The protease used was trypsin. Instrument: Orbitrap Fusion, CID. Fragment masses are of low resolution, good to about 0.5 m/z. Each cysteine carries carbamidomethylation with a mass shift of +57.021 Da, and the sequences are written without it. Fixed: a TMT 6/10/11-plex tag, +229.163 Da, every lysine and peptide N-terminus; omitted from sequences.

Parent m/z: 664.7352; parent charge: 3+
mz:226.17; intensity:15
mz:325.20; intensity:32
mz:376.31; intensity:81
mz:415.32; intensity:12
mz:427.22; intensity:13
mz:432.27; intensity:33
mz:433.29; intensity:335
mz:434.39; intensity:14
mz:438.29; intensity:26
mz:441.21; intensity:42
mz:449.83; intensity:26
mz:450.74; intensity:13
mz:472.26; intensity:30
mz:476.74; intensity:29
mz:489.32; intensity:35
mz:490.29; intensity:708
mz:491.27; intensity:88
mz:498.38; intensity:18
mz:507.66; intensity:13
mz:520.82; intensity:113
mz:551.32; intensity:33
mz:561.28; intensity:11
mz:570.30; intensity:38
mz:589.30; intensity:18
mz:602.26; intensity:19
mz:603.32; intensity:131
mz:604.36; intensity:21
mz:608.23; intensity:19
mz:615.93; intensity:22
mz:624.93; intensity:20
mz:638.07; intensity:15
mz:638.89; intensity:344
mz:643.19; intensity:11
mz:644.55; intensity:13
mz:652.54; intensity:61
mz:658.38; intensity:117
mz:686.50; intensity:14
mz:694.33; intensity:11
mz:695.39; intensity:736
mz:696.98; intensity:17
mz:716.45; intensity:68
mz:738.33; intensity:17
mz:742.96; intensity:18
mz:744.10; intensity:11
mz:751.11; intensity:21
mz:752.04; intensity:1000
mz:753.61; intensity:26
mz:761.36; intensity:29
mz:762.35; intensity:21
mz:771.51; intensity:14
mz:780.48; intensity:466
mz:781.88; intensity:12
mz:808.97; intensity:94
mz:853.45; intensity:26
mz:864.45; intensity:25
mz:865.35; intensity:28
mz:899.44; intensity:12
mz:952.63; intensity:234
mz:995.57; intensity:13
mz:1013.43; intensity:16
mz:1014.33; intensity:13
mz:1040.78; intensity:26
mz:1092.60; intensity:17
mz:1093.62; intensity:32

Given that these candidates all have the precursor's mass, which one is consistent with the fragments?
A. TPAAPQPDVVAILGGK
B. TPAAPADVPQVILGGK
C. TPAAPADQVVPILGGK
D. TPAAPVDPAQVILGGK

Choose B, TPAAPADVPQVILGGK. Matched ions (b and y): 7 for A, 12 for B, 8 for C and 9 for D.

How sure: 99%
Interpreted peaks: y1 (376.31); y2 (433.29); y2 isotope (434.39); b8++ (476.74); y3 (490.29); y3 isotope (491.27); y8++ (520.82); y4 (603.32); y4 isotope (604.36); b11++ (638.89); precursor-H2O+++ (658.38); b12++ (695.39); y5 (716.45); b13++ (752.04); b14++ (780.48); b15++ (808.97); b7 (853.45); b8 (952.63); y8 (1040.78)